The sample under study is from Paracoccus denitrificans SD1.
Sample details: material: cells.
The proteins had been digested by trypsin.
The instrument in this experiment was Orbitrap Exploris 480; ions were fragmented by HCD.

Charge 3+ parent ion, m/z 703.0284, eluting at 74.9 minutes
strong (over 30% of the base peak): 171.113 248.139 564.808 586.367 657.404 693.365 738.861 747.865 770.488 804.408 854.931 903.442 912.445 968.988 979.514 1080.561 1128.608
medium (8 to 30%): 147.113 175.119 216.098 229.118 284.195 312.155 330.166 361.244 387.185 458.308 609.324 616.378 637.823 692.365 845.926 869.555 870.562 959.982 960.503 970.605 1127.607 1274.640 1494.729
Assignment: GLLDTIGYGHTSTVAMETIK
Chance of being right: 99%
Modified residues: none
Elemental formula: C92H151N23O31S
Calculated monoisotopic mass: 2106.0667 Da
Precursor mass error: -1.6 ppm
Share of listed intensity explained: 57%
Cleavages seen: 11 of 19
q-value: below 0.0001
Protein match: ABC polyamine transporter, periplasmic substrate-binding protein (Pden_4502, A1BAM2)
Protein positions: 300-319
Species: Paracoccus denitrificans
Neutral mass: 2106.063 Da
Ions assigned: 147.113 -> y1, 361.244 -> y3, 692.365 -> y6, 979.514 -> y9, 1080.561 -> y10, 1274.640 -> y12, 637.823 -> y12++, 1494.729 -> y14, 747.865 -> y14++, 804.408 -> y15++, 854.931 -> y16++, 912.445 -> y17++, 968.988 -> y18++, 171.113 -> b2, 284.195 -> b3, 738.861 -> y14-H2O++, 845.926 -> y16-H2O++, 903.442 -> y17-H2O++, 959.982 -> y18-H2O++, 229.118 -> internal-LD, 312.155 -> internal-LDT-H2O, 330.166 -> internal-LDT, 387.185 -> internal-DTIG
Likely also present: TNDEAGDGTTTATVLAQAIVR, charge 3, m/z 702.02; its peaks: 175.119 -> y1, 216.098 -> b2, 458.308 -> y4, 586.367 -> y5, 657.404 -> y6, 770.488 -> y7, 869.555 -> y8, 970.605 -> y9